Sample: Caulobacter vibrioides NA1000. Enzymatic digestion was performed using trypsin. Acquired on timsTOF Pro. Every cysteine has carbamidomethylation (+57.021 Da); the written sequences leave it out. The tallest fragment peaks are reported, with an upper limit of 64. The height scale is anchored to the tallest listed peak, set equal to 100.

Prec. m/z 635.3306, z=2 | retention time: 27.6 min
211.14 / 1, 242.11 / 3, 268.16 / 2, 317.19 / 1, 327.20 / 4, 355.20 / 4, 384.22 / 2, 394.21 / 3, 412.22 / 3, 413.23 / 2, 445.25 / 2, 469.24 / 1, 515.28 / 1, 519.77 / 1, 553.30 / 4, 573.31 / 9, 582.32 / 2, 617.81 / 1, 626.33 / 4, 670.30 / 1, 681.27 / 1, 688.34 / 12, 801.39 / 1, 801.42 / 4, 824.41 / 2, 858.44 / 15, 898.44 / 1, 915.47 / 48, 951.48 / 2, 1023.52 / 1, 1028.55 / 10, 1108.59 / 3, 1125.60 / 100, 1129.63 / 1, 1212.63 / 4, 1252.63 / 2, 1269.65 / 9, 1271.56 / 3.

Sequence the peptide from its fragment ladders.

Precursor record: m/z 635.3306 | charge 2+ | neutral mass 1268.647 Da.

y series, C-terminal end first, starting from the mass of water plus a proton (19.018):
y(n) 317.19: +298.17 = an open gap
y(n) 445.25: +128.06 = Q
y(n) 573.31: +128.06 = Q
y(n) 688.34: +115.03 = D
y(n) 801.42: +113.08 = L/I
y(n) 858.44: +57.02 = G
y(n) 915.47: +57.03 = G
y(n) 1028.55: +113.08 = L/I
y(n) 1125.60: +97.05 = P
y(n) 1212.63: +87.03 = S
From the end of the y ladder to the whole peptide (MH+): 57.02 = G

The b series is read from the N-terminus and starts from a proton (1.007):
b(n) 242.11: +241.10 = an open gap
b(n) 355.20: +113.09 = L/I
b(n) 412.22: +57.02 = G
b(n) 469.24: +57.02 = G
b(n) 582.32: +113.08 = L/I

The steps fix GSPLGGLDQQ(298.17 Da), where a mass stands for residues that they leave open. Any L could be I.

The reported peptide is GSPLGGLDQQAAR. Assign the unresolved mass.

298.17 = AAR (calculated 298.175)
Peptide mass: 1268.647 Da (calculated).

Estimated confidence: confident
Fragment ions: 317.19 -> y3, 445.25 -> y4, 573.31 -> y5, 688.34 -> y6, 801.42 -> y7, 858.44 -> y8, 915.47 -> y9, 1028.55 -> y10, 1125.60 -> y11, 1212.63 -> y12, 242.11 -> b3, 355.20 -> b4, 412.22 -> b5, 469.24 -> b6, 582.32 -> b7, 898.44 -> y9-NH3, 394.21 -> b5-H2O, 327.20 -> a4, 384.22 -> a5, 626.33 -> parent-H2O++, 1269.65 -> parent, 211.14 -> internal PL, 268.16 -> internal PLG, 553.30 -> internal PLGGLD